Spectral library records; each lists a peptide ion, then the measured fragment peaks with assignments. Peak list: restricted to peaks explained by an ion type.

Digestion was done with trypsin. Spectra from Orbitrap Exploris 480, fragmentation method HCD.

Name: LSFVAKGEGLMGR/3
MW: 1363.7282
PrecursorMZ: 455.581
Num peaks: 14
120.081 999 imm. F
173.128 237 a2
175.118 340 y1
200.139 135 int AK
201.123 125 b2
207.113 163 int SF-28
235.107 230 int SF
363.179 85 y3
424.225 206 y8^2
459.742 158 y9^2
509.277 87 y10^2
719.350 618 y7
847.444 202 y8
918.483 290 y9
Confidence in the match: 0.99